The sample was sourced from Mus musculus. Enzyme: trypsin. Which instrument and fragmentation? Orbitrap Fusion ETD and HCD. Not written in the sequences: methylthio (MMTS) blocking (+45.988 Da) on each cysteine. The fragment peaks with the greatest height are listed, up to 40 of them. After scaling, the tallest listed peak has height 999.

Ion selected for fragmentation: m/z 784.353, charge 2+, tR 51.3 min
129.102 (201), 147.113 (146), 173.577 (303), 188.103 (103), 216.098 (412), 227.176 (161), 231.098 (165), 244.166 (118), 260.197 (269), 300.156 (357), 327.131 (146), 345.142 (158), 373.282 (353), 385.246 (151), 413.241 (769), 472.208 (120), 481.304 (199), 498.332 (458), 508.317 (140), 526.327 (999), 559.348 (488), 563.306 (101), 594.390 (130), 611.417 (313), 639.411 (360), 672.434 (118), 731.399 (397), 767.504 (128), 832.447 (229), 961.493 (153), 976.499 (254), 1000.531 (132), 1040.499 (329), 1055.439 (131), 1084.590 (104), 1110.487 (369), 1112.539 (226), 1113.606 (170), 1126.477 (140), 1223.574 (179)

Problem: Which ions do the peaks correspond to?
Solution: 147.113 -> y(1), 260.197 -> y(2), 563.306 -> y(5), 731.399 -> y(7), 832.447 -> y(8), 961.493 -> y(9), 1110.487 -> y(10), 1223.574 -> y(11), 216.098 -> b(2), 345.142 -> b(3), 129.102 -> y(1)-H2O, 327.131 -> b(3)-H2O, 188.103 -> a(2), 472.208 -> int. PATSD

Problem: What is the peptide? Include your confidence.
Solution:
#1 NTELCETPATSDIK: 99%